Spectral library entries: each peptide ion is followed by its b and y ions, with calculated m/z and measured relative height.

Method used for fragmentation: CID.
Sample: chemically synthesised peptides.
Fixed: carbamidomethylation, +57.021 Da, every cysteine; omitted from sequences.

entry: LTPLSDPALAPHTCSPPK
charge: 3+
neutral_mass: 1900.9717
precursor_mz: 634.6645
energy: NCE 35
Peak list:
215.14|7 b2
294.64|1 y5(2+)
312.19|1 b3
341.22|1 y3
413.70|1 y7(2+)
425.28|2 b4
462.22|1 y8(2+)
497.74|2 y9(2+)
512.31|2 b5
554.28|1 y10(2+)
607.33|1 b12(2+)
638.33|3 y12(2+)
689.33|1 y6
695.84|3 y13(2+)
739.36|8 y14(2+)
781.39|1 b15(2+)
795.90|4 y15(2+)
826.39|1 y7
829.91|1 b16(2+)
844.43|100 y16(2+)
878.44|1 b17(2+)
908.51|1 b9
923.44|2 y8
979.55|1 b10
994.48|1 y9
//

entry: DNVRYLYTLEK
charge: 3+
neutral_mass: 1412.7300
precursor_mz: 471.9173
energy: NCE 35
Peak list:
147.11|3 y1
195.12|4 y3(2+)
230.08|60 b2
243.13|5 b4(2+)
276.16|3 y2
327.18|23 y5(2+)
329.15|8 b3
381.20|49 b6(2+)
383.72|6 y6(2+)
389.24|15 y3
462.73|30 b7(2+)
465.25|2 y7(2+)
485.25|6 b4
490.29|52 y4
513.26|8 b8(2+)
543.30|29 y8(2+)
569.80|2 b9(2+)
592.84|100 y9(2+)
634.32|3 b10(2+)
648.31|11 b5
653.35|100 y5
761.39|15 b6
766.43|4 y6
924.46|2 b7
929.50|2 y7
1025.51|1 b8
//

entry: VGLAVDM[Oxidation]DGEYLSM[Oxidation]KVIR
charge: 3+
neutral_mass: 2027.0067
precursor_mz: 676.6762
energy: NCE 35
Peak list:
258.19|1 y4(2+)
270.18|5 b3
288.20|1 y2
331.70|1 y5(2+)
341.22|9 b4
375.22|1 y6(2+)
387.27|1 y3
431.76|1 y7(2+)
440.29|6 b5
513.29|3 y8(2+)
515.37|1 y4
555.31|2 b6
606.33|6 y10(2+)
662.40|5 y5
663.84|4 y11(2+)
702.35|1 b7
737.36|15 y12(2+)
749.43|2 y6
794.87|90 y13(2+)
817.38|2 b8
821.38|1 b15(2+)
844.41|100 y14(2+)
862.52|1 y7
870.91|2 b16(2+)
874.40|1 b9
879.92|92 y15(2+)
936.47|12 y16(2+)
964.98|25 y17(2+)
1003.44|1 b10
1025.58|1 y8
1154.62|1 y9
1166.50|1 b11
1211.65|1 y10
1279.59|1 b12
1473.71|1 y12
1513.65|1 b14
//

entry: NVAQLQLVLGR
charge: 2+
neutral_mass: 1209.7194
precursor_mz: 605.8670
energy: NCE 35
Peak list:
175.12|2 y1
214.12|29 b2
232.14|54 y2
279.19|1 y5(2+)
285.16|16 b3
343.22|1 y6(2+)
345.22|63 y3
399.76|2 y7(2+)
413.21|10 b4
444.29|47 y4
463.79|3 y8(2+)
499.31|27 y9(2+)
526.30|25 b5
548.85|5 y10(2+)
557.38|29 y5
654.36|13 b6
685.44|50 y6
767.44|22 b7
798.52|48 y7
866.51|35 b8
926.58|36 y8
979.59|47 b9
997.62|100 y9
1036.61|4 b10
1096.68|1 y10
//

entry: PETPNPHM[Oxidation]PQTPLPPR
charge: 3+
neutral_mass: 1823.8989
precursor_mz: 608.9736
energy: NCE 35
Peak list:
175.12|1 y1
227.10|17 b2
272.17|1 y2
290.18|3 y5(2+)
328.15|24 b3
340.71|1 y6(2+)
369.22|9 y3
387.18|9 b7(2+)
404.74|1 y7(2+)
425.20|1 b4
453.26|23 y8(2+)
460.70|30 b8(2+)
482.31|2 y4
509.23|5 b9(2+)
526.78|7 y9(2+)
539.25|7 b5
573.26|11 b10(2+)
579.36|52 y5
595.31|4 y10(2+)
623.78|6 b11(2+)
636.30|1 b6
643.84|32 y11(2+)
672.31|1 b12(2+)
680.41|15 y6
700.86|5 y12(2+)
728.85|4 b13(2+)
749.39|100 y13(2+)
773.36|5 b7
777.37|2 b14(2+)
799.91|88 y14(2+)
808.47|3 y7
825.90|1 b15(2+)
864.43|11 y15(2+)
905.52|33 y8
920.39|13 b8
1017.45|1 b9
1052.56|6 y9
1145.50|1 b10
1189.61|1 y10
1246.55|2 b11
1286.67|1 y11
1400.71|1 y12
1456.69|1 b13
//

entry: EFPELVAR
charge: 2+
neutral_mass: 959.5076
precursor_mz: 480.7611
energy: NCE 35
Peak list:
175.12|3 y1
246.16|50 y2
277.12|7 b2
294.18|1 y5(2+)
342.71|100 y6(2+)
345.22|17 y3
374.17|1 b3
416.24|1 y7(2+)
458.31|6 y4
503.21|1 b4
587.35|3 y5
616.30|1 b5
684.40|30 y6
715.37|1 b6
786.40|1 b7
831.47|1 y7
//

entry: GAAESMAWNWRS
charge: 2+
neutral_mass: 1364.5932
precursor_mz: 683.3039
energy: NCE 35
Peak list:
200.10|1 b3
262.15|22 y2
329.15|12 b4
416.18|6 b5
448.23|47 y3
519.23|6 y8(2+)
547.22|27 b6
562.27|87 y4
583.76|16 y9(2+)
618.26|53 b7
619.27|27 y10(2+)
654.79|43 y11(2+)
748.35|100 y5
804.33|41 b8
819.39|75 y6
918.38|20 b9
950.43|26 y7
1037.46|38 y8
1104.46|17 b10
1166.50|3 y9
1237.54|1 y10
1260.56|1 b11
1308.58|1 y11
//

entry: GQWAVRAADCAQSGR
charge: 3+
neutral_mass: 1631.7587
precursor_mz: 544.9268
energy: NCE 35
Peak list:
160.09|1 y3(2+)
175.12|1 y1
186.09|7 b2
224.12|1 y4(2+)
232.14|1 y2
259.64|1 y5(2+)
319.17|4 y3
339.65|2 y6(2+)
349.69|1 b6(2+)
372.17|6 b3
385.21|1 b7(2+)
397.17|2 y7(2+)
420.73|7 b8(2+)
432.69|1 y8(2+)
443.20|4 b4
447.23|6 y4
468.20|1 y9(2+)
478.24|5 b9(2+)
518.27|4 y5
546.25|1 y10(2+)
558.26|3 b10(2+)
593.77|6 b11(2+)
595.79|14 y11(2+)
631.31|33 y12(2+)
657.80|6 b12(2+)
678.30|5 y6
698.37|2 b6
701.32|4 b13(2+)
724.35|100 y13(2+)
729.83|1 b14(2+)
769.41|1 b7
788.38|1 y14(2+)
793.33|6 y7
840.45|1 b8
864.36|1 y8
935.40|1 y9
955.47|1 b9
1115.51|1 b10
1186.54|1 b11
//

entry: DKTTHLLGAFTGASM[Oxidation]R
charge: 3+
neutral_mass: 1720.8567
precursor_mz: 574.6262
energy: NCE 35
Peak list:
173.09|1 b3(2+)
175.12|4 y1
205.10|1 y3(2+)
240.62|3 y4(2+)
244.13|6 b2
269.13|2 y5(2+)
292.15|2 b5(2+)
319.65|12 y6(2+)
322.15|5 y2
345.18|5 b3
348.69|9 b6(2+)
393.18|9 y7(2+)
405.23|22 b7(2+)
409.19|20 y3
433.74|10 b8(2+)
446.22|8 b4
457.21|3 y9(2+)
469.26|40 b9(2+)
480.22|24 y4
513.76|16 y10(2+)
537.24|100 y5
542.79|69 b10(2+)
583.28|10 b5
593.32|39 b11(2+)
621.83|15 b12(2+)
638.29|67 y6
657.35|20 b13(2+)
689.35|8 y13(2+)
696.37|14 b6
700.86|6 b14(2+)
739.87|38 y14(2+)
774.38|7 b15(2+)
785.36|25 y7
803.92|4 y15(2+)
809.45|7 b7
856.40|6 y8
866.47|5 b8
913.42|24 y9
937.51|16 b9
1026.50|4 y10
1084.58|8 b10
1139.59|1 y11
1185.63|1 b11
1242.65|1 b12
1377.69|1 y13
//

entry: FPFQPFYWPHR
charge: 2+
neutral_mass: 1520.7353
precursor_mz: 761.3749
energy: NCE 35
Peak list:
245.13|3 b2
312.18|1 y2
379.69|1 y5(2+)
392.20|4 b3
409.23|17 y3
453.22|1 y6(2+)
501.75|5 y7(2+)
520.26|17 b4
565.78|2 y8(2+)
595.31|14 y4
617.31|3 b5
639.31|6 y9(2+)
674.32|2 b10(2+)
687.84|18 y10(2+)
758.37|1 y5
764.38|1 b6
905.44|5 y6
927.44|7 b7
1002.49|100 y7
1113.52|10 b8
1130.55|12 y8
1210.57|1 b9
1277.62|8 y9
1347.63|5 b10
1374.67|1 y10
//

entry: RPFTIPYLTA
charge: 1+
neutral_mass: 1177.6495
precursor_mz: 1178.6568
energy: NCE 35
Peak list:
401.23|1 b3
467.25|5 y4
502.28|9 b4
564.30|30 y5
615.36|23 b5
677.39|4 y6
712.41|2 b6
875.48|17 b7
925.50|2 y8
988.56|22 b8
1022.56|13 y9
1089.61|100 b9
//

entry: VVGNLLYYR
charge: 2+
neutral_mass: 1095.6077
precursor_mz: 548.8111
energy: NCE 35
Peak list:
175.12|2 y1
199.14|16 b2
256.17|2 b3
338.18|15 y2
364.21|1 y5(2+)
370.21|4 b4
421.23|1 y6(2+)
449.74|1 y7(2+)
483.29|16 b5
499.28|6 y8(2+)
501.25|39 y3
596.38|11 b6
614.33|44 y4
727.41|11 y5
759.44|3 b7
841.46|5 y6
898.48|100 y7
922.50|1 b8
997.55|2 y8
//